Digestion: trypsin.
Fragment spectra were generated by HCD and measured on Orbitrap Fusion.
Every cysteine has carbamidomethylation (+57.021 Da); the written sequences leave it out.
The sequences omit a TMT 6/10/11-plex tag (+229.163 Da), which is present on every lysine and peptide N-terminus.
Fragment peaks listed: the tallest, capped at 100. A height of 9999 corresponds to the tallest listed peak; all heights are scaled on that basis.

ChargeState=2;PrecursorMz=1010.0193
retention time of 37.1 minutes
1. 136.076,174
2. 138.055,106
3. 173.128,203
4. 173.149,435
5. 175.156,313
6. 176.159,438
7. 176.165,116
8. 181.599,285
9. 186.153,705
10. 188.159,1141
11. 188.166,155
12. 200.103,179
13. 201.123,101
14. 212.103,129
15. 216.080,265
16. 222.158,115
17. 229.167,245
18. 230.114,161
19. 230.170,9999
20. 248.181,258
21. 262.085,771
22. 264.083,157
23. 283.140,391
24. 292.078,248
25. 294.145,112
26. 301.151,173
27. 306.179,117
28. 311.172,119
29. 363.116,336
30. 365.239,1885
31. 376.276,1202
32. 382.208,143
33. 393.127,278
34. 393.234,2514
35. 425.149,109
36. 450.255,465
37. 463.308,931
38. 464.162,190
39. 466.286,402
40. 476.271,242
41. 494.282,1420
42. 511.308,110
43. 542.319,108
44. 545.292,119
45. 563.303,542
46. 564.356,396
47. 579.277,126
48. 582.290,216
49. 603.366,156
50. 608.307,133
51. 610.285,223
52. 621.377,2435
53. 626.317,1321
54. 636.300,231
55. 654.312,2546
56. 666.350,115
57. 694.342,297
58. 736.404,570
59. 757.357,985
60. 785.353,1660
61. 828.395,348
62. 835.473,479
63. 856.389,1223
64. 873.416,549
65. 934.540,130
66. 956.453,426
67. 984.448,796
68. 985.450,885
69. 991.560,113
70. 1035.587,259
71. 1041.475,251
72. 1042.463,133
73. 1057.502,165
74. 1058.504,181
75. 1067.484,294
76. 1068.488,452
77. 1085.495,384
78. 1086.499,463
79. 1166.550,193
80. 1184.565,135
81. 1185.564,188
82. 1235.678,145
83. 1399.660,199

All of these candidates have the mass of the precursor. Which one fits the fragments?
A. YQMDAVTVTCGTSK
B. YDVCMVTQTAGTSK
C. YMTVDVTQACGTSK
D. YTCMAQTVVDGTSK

It is D, YTCMAQTVVDGTSK. Matching b and y ions: 5 for A, 5 for B, 5 for C and 16 for D.

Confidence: 0.99
Ions assigned: 376.276 [y1] | 463.308 [y2] | 564.356 [y3] | 621.377 [y4] | 736.404 [y5] | 835.473 [y6] | 934.540 [y7] | 1035.587 [y8] | 393.234 [b1] | 494.282 [b2] | 654.312 [b3] | 785.353 [b4] | 856.389 [b5] | 984.448 [b6] | 1085.495 [b7] | 1184.565 [b8] | 603.366 [y4-H2O] | 476.271 [b2-H2O] | 636.300 [b3-H2O] | 1067.484 [b7-H2O] | 1166.550 [b8-H2O] | 365.239 [a1] | 466.286 [a2] | 626.317 [a3] | 757.357 [a4] | 828.395 [a5] | 956.453 [a6] | 1057.502 [a7] | 173.128 [TV-CO internal] | 200.103 [AQ internal] | 201.123 [TV internal] | 212.103 [QT-H2O internal] | 230.114 [QT internal] | 262.085 [TC internal] | 264.083 [CM-CO internal] | 283.140 [AQT-H2O internal] | 292.078 [CM internal] | 301.151 [AQT internal] | 363.116 [CMA internal] | 393.127 [TCM internal] | 464.162 [TCMA internal] | 136.076 [imm Y] | 230.170 [intact tag] | 985.450 [b6 isotope] | 1058.504 [a7 isotope] | 1086.499 [b7 isotope] | 1185.564 [b8 isotope]